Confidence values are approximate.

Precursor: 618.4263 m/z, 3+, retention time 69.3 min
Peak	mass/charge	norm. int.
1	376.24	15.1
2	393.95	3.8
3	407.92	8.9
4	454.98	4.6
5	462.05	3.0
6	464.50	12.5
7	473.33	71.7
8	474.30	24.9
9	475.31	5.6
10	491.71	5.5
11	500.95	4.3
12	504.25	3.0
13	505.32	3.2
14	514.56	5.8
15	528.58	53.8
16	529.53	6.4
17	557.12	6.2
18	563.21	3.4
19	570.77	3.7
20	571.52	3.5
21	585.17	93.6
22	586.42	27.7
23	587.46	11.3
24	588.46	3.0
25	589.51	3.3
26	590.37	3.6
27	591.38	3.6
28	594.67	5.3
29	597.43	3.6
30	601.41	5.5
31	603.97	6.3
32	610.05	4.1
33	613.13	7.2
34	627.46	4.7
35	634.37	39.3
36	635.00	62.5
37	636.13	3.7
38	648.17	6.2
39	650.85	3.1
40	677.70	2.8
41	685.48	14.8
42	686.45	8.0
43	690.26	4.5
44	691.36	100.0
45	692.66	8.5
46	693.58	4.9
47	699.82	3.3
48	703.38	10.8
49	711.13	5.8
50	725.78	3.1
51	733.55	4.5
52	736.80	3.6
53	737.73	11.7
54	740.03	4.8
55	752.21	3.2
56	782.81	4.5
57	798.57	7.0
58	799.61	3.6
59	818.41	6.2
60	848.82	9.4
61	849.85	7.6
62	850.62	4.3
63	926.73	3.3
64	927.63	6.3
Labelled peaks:
376.24 y1
407.92 b4++
464.50 b5++
473.33 y2
474.30 y2 isotope
528.58 b6++
585.17 b7++
586.42 y3
627.46 b2-NH3
634.37 b8++ or y10++
685.48 y4
686.45 y4 isotope
691.36 b9++
798.57 y5
799.61 y5 isotope
927.63 b5
Hits:
1. [TMT6plex]-K[TMT6plex]GGLLQLVLPK[TMT6plex] 99%
Formula: C79[13C]12H160N17[15N]3O19
Calculated mass: 1852.2482 Da
Precursor error: +4.8 ppm
Explained intensity: 62%
Bond coverage: 7 of 10
Precursor neutral mass: 1852.257 Da

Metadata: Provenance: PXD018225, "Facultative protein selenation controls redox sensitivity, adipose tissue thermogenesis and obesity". The sample originates from Mus musculus. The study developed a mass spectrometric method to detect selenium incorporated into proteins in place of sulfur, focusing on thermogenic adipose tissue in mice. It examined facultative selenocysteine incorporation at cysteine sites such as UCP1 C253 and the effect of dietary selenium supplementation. Protease used: trypsin. The fragmentation method was CID, and the measurements were made on LTQ Orbitrap Velos. Fragments were measured at unit resolution, so match them within 0.5 m/z.